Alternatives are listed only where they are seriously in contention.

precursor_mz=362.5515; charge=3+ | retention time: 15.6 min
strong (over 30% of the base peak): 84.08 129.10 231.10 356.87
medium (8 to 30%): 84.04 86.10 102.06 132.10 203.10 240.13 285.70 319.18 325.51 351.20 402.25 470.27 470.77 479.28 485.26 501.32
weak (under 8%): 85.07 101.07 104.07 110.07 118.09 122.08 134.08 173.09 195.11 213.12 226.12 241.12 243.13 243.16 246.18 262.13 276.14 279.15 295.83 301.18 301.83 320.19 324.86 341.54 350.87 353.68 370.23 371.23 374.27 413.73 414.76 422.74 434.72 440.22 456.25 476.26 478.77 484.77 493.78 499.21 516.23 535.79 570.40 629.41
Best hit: KEAQKVNRL
ID confidence: firm
Elemental formula: C46H84N16O14
Precursor mass error: -2.4 ppm
Backbone bonds with an ion: 6 of 8
From protein: Kinesin-like protein KIF27 (KIF27, Q86VH2)
Species: Homo sapiens
Measured neutral mass: 1084.633 Da
Fragment matches: 84.08 [immonium K-NH3], 356.87 [p-NH3+++], 86.10 [immonium L/I], 501.32 [y4], 402.25 [y3], 479.28 [y8++], 470.27 [y8-H2O++], 102.06 [immonium E], 470.77 [y8-NH3++], 240.13 [b2-H2O], 132.10 [y1], 84.04 [immonium E-H2O], 629.41 [y5], 414.76 [y7++], 241.12 [b2-NH3], 101.07 [immonium Q], 440.22 [b4-NH3]

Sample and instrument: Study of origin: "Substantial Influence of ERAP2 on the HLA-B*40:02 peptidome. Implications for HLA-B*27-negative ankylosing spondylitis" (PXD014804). Sample species: Homo sapiens. The sample: strain: HMy2.C1R transfected with HLA-B*40:02; material: B lymphoblastoid cells; extract: HLA class I-bound peptides (W6/32 immunoaffinity, acid elution). These peptides were analyzed without prior protease digestion. Which instrument and fragmentation? Q Exactive and HCD.